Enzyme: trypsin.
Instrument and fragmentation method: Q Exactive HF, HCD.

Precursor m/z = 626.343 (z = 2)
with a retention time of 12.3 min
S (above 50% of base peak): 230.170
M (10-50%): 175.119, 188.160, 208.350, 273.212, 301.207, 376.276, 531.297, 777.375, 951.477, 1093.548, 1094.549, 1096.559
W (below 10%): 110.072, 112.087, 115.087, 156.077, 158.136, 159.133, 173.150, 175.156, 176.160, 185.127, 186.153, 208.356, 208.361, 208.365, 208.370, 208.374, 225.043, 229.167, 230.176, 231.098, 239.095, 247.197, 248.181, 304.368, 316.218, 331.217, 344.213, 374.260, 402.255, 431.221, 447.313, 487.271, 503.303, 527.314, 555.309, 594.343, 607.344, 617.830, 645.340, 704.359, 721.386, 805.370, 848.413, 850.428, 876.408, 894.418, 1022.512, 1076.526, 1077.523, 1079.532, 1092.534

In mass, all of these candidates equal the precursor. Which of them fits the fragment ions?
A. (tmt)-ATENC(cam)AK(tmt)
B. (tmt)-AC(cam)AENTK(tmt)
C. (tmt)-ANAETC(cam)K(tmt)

A: (tmt)-ATENC(cam)AK(tmt).

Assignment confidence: 99%
Assignments:
mz,ion
230.17,whole tag
273.21,a1
301.21,b1
374.26,a2
376.28,y1
402.26,b2
447.31,y2
503.30,a3
531.30,b3
607.34,y3
617.83,prec-NH3^2
645.34,b4
704.36,y4-NH3
721.39,y4
777.38,a5
805.37,b5
848.41,a6
850.43,y5
876.41,b6
951.48,y6